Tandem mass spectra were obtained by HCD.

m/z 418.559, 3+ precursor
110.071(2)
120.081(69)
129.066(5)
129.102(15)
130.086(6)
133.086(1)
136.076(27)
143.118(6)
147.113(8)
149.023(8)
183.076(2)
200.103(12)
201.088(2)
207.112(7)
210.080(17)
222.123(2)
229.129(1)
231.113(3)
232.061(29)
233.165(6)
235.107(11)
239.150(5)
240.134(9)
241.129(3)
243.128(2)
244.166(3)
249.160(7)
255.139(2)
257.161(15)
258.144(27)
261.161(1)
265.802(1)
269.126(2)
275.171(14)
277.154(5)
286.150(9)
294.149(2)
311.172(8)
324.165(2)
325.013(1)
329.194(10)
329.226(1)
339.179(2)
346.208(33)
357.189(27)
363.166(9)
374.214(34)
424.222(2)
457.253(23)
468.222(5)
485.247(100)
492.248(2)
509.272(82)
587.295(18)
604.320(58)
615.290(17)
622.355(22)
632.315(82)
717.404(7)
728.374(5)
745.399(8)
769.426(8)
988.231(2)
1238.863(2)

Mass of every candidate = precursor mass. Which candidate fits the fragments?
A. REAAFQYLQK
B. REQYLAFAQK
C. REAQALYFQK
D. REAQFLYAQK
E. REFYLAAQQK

REAQFLYAQK, candidate D. The b and y ion matches total 4 for A, 4 for B, 7 for C, 13 for D and 3 for E.

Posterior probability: 99%
Ion assignments: 120.081 [imm(F)]; 129.102 [y(1)-H2O]; 130.086 [y(1)-NH3]; 136.076 [imm(Y)]; 147.113 [y(1)]; 183.076 [internal-EA-H2O]; 200.103 [internal-AQ]; 201.088 [internal-EA]; 207.112 [internal-YA-CO]; 233.165 [internal-FL-CO]; 235.107 [internal-YA]; 243.128 [b(4)²⁺]; 249.160 [internal-LY-CO]; 255.139 [y(4)²⁺]; 257.161 [y(2)-H2O]; 258.144 [y(2)-NH3]; 261.161 [internal-FL]; 269.126 [b(2)-NH3]; 275.171 [y(2)]; 277.154 [internal-LY]; 286.150 [b(2)]; 329.194 [a(3)]; 339.179 [b(3)-H2O]; 346.208 [y(3)]; 357.189 [b(3)]; 363.166 [internal-YAQ]; 424.222 [internal-FLY]; 457.253 [a(4)]; 468.222 [b(4)-NH3]; 485.247 [b(4)]; 492.248 [y(4)-NH3]; 509.272 [y(4)]; 604.320 [a(5)]; 615.290 [b(5)-NH3]; 622.355 [y(5)]; 632.315 [b(5)]; 717.404 [a(6)]; 728.374 [b(6)-NH3]; 745.399 [b(6)]; 769.426 [y(6)]